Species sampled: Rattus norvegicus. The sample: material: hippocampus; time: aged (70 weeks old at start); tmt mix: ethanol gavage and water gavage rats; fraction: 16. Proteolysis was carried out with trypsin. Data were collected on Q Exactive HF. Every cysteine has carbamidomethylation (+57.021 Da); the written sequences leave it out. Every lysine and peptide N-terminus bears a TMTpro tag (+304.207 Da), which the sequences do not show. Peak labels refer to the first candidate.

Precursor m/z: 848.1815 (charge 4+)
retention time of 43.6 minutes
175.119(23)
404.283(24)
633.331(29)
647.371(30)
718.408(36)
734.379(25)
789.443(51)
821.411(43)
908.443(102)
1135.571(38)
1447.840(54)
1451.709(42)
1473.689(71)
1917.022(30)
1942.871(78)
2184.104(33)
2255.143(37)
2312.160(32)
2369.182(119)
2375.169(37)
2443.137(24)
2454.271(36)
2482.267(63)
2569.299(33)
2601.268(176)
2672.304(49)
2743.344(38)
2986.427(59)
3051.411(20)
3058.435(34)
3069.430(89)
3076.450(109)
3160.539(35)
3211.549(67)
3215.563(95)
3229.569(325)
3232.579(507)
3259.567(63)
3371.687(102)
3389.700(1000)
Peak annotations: y1 = 175.119, b1 = 404.283, y6 = 633.331, b3 = 647.371, b4 = 718.408, y7 = 734.379, b5 = 789.443, y8 = 821.411, y9 = 908.443, y12 = 1135.571, b8 = 1447.840, y16 = 1451.709, y20 = 1942.871, b15 = 2184.104, b16 = 2255.143, b17 = 2312.160, b18 = 2369.182, y21 = 2375.169, a19 = 2454.271, b19 = 2482.267, b20 = 2569.299, y23 = 2601.268, y24 = 2672.304, y25 = 2743.344, y27 = 2986.427, precursor = 3389.700
Top candidate: VNEAAPEKPQEDSGTAGGISSTSASVNR, carrying a sodium ion in place of a proton (+21.982 Da) at an undetermined site, probability 0.90
Source protein: E3 ubiquitin-protein ligase UBR4 (Ubr4, Q2TL32) | Position in protein: 3778-3805 | Observed mass: 3388.697 Da